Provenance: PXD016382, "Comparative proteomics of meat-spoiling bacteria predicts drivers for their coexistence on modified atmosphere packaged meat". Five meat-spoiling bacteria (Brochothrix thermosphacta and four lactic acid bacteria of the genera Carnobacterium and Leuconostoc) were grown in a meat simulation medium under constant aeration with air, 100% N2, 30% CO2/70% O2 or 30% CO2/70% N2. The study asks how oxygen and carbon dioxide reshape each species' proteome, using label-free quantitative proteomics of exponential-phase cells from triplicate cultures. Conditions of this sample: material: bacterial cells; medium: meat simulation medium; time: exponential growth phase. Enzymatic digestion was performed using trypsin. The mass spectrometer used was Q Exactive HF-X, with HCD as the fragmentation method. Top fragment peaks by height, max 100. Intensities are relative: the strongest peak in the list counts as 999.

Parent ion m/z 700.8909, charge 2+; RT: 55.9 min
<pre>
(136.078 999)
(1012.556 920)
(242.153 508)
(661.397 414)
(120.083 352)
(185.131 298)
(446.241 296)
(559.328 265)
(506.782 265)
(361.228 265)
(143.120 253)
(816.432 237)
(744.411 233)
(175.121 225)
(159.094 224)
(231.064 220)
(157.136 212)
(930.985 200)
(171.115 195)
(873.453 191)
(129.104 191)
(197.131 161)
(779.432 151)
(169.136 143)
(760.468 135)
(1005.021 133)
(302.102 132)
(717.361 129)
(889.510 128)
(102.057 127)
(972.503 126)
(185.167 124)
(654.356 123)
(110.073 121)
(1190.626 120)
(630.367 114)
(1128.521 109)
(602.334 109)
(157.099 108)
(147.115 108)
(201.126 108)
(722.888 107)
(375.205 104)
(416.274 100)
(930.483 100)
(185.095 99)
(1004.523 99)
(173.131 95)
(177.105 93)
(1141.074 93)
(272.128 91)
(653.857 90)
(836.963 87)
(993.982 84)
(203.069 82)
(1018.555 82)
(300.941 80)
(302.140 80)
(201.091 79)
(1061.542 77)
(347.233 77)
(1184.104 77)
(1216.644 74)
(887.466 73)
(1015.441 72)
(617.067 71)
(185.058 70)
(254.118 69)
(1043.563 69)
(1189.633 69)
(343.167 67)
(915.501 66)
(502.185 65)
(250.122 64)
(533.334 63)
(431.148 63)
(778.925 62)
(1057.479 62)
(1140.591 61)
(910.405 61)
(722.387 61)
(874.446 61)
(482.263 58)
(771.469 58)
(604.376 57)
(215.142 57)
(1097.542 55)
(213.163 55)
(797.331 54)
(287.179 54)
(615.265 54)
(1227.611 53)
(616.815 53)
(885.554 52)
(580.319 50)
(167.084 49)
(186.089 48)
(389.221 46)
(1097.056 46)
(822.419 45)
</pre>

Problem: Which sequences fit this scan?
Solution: ALGFPVVDADIGAR
Chance of being right: 0.99
Alternatives: -

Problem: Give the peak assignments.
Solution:
imm(F)	120.083
a(2)	157.136
y(1)	175.121
b(2)	185.131
b(3)	242.153
int. DAD	302.102
a(4)	361.228
b(4)	389.221
y(10)++	506.782
y(11)++	580.319
y(6)	602.334
y(7)	717.361
y(8)	816.432
y(9)	915.501
y(10)	1012.556
y(12)	1216.644

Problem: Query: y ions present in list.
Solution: y1, y6, y7, y8, y9, y10, y11 and y12.